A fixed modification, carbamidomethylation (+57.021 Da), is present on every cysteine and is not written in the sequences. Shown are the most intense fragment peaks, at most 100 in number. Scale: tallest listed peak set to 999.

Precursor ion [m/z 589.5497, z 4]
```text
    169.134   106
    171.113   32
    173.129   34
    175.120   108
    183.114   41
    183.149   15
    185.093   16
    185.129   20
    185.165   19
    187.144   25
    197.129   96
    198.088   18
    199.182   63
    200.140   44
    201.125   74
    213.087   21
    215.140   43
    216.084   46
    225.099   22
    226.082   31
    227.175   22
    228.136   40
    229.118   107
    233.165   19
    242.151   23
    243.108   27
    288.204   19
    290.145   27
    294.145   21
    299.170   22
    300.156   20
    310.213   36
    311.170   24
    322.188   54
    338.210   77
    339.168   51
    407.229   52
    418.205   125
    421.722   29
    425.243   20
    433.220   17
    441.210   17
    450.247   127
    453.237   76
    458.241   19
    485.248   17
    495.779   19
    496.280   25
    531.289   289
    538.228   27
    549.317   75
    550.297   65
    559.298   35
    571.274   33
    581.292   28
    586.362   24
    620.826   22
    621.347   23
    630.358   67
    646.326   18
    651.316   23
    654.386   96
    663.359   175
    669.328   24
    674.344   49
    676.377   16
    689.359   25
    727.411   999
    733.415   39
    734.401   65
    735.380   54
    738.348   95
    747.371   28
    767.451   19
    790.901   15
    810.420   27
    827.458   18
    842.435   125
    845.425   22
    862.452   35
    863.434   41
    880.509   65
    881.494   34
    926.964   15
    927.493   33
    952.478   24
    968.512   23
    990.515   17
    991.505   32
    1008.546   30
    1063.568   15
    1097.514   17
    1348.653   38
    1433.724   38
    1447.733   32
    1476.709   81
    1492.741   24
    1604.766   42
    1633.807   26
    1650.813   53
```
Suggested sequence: QNLFTTWSHHLQQANVQFR - firm
Mods: none
Monoisotopic mass: 2354.1668 Da
Matched intensity: 27%
Bond coverage: 14 of 18
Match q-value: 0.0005
Protein: Cytoplasmic dynein 1 heavy chain 1 (dync1h1, Q2LEK1)
Position in protein: 3525-3543
Precursor neutral mass: 2354.170 Da
Order not fixed by the main ion series: Q1-N2, L3-F4, W7-S8
Ion assignments: 663.359: y5; 450.247: y3; 418.205: b10+++; 175.120: y1; 1476.709: b12-NH3; 549.317: y4; 734.401: y6; 322.188: y2; 1650.813: y13; 339.168: b3-NH3; 674.344: b11-H2O++; 1604.766: b13-NH3; 1348.653: b11-NH3; 862.452: y7; 991.505: y16-H2O++; 1447.733: y12-NH3; 226.082: b2-NH3; 747.371: b12++; 243.108: b2; 1633.807: y13-NH3; 689.359: y11++; 620.826: y10++; 225.099: b2-H2O; 845.425: y7-NH3; 646.326: y5-NH3; 1097.514: b9-H2O; 485.248: b4-H2O; 433.220: y3-NH3; 990.515: y8; 926.964: y15++

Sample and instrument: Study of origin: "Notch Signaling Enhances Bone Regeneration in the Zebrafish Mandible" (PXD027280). Material from Danio rerio was analysed. Homogenized mandible tissue protein (200 µg) digested by FASP with LysC and trypsin, C18 desalted; nanoUPLC 180 min reversed-phase gradient on Q Exactive HF, positive ESI, Top15 data-dependent HCD. Digest: trypsin. The mass spectrometer was Q Exactive HF. Multiply charged fragments may be listed at their singly charged m/z, since the data were charge-deconvoluted.